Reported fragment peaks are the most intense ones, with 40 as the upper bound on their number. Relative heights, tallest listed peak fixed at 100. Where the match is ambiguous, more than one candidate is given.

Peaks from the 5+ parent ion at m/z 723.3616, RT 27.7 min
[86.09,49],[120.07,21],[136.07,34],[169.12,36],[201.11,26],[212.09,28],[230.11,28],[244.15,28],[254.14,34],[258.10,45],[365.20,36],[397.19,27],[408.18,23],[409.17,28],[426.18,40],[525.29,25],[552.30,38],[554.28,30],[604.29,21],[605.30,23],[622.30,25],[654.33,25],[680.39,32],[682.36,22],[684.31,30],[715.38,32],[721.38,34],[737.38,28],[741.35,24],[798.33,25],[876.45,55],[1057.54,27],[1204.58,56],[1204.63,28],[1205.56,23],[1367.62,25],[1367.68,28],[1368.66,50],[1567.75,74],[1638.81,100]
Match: QEPAPVVEEKPAVESGTIIASIYFDFDKYEIK - 90%
Modifications: none
Monoisotopic mass: 3611.8287 Da
Mass error: -15.8 ppm
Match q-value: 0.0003
Stretches of unproven order: Q1-V7, E8-K10, A12-I18, S21-I22, F24-D27, Y29-K32
Identified fragments:
mz,ion
552.30,y4
680.39,y5
1204.58,y9
1367.68,y10
684.31,y10++
1567.75,y12
1638.81,y13
876.45,y14++
721.38,b7
554.28,b10++
1204.63,b11
408.18,b4-H2O
409.17,b4-NH3
604.29,b6-H2O
605.30,b6-NH3
230.11,a2

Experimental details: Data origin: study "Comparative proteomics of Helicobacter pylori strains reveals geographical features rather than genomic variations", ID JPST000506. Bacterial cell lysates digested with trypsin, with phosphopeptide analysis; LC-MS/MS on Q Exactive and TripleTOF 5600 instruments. Sample conditions: organism: Helicobacter pylori. Digest: trypsin.